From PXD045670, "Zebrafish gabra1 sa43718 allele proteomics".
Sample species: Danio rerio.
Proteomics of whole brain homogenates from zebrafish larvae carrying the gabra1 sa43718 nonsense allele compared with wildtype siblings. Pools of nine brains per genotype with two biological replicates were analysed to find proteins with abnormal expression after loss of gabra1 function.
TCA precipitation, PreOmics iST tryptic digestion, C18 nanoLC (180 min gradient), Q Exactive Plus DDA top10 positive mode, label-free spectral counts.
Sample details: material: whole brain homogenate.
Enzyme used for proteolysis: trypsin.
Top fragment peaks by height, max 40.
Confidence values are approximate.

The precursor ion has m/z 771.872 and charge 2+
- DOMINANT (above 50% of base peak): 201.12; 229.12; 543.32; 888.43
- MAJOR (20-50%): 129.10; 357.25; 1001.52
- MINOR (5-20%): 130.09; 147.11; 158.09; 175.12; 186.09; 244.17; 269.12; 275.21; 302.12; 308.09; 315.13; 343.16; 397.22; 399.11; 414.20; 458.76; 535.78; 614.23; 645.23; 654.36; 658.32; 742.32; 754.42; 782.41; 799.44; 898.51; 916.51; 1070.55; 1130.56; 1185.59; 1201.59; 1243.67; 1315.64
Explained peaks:
147.11 y1+
275.21 y2+
543.32 y5+
799.44 y7+
898.51 y8+
1070.55 y10+
535.78 y10++
1185.59 y11+
229.12 b2+
645.23 b6+
129.10 y1-H2O+
130.09 y1-NH3+
654.36 y6-NH3+
782.41 y7-NH3+
201.12 a2+
269.12 internal PGN
343.16 internal DVQ
397.22 internal PGNK
Call: DLEDGDVQQPGNKK
Conf.: 0.99
Chemical formula: C63H103N19O26 | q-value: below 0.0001 | From protein: Bromodomain-containing protein 3b isoform X1 (brd3b, A0AC58JHJ2) | Order not shown by the fragments: D1-L2, G5-D6, P10-N12